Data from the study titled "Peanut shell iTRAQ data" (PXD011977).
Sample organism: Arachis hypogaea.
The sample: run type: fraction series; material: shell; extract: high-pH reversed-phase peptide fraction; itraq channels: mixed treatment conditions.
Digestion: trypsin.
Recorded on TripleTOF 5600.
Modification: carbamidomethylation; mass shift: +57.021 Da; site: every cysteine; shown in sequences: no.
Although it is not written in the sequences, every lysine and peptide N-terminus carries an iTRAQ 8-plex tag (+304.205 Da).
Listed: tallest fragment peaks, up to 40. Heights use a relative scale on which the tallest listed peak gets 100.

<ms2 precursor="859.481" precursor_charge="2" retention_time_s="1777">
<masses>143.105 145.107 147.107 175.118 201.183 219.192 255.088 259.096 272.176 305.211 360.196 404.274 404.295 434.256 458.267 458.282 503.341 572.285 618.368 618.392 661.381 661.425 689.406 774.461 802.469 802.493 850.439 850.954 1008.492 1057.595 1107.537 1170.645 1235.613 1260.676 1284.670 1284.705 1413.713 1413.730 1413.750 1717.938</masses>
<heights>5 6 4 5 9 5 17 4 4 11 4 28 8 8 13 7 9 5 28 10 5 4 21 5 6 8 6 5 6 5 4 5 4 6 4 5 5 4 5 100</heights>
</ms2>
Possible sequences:
#1 ENLLNSVADVSPR, probability 0.99
Mods: only the fixed ones | Explained intensity: 44% | Bonds covered: 7 of 12 | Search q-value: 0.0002 | Source protein: Acyl-coenzyme A oxidase (Ahy_A03g015158, A0A445DZS7) | Residues: 302-314 | Species: Arachis hypogaea | Measured neutral mass: 1716.947 Da | Stretches of unproven order: N5-D9, V10-S11
Labelled peaks: 1717.938 [precursor] | 458.267 [y4] | 305.211 [cleaved tag] | 434.256 [b1] | 1260.676 [b9] | 1284.705 [y12] | 1170.645 [y11] | 661.381 [b3] | 175.118 [y1] | 850.954 [precursor-NH3^2+] | 1057.595 [b7-NH3] | 774.461 [b4] | 272.176 [y2]